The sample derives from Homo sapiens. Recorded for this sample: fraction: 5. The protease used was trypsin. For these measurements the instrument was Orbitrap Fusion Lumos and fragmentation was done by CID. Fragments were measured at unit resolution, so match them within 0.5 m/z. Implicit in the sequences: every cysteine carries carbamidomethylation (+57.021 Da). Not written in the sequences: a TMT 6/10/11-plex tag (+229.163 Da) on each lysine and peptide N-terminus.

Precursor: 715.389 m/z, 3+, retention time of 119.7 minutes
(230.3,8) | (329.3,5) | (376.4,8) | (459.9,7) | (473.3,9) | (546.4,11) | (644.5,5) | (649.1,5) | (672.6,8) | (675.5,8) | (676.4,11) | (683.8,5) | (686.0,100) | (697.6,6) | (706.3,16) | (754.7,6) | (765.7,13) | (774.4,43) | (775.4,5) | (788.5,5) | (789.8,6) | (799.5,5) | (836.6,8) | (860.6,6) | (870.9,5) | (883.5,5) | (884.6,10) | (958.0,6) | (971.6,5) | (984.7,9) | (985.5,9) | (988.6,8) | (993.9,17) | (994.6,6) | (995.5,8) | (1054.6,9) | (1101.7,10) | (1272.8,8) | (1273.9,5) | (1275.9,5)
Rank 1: NEWDPIIEWAEKR (almost certain)
Modified residues: only the fixed ones; Calculated monoisotopic mass: 2143.1468 Da; Matched intensity: 43%; Bonds covered: 4 of 12; From protein: ATP synthase mitochondrial F1 complex assembly factor 2 (ATPAF2, Q8N5M1); Organism: Homo sapiens; Measured neutral mass: 2143.145 Da; Order not shown by the fragments: N1-E2, W3-D4, P5-I6, I7-E8, W9-R13
Marked peaks: 459.9 y5++, 686.0 y9++, 836.6 y11++ +WD, 473.3 b2 +NE, 774.4 b4 +WD, 984.7 b6 +PI, 644.5 y3-NH3, 775.4 b4 isotope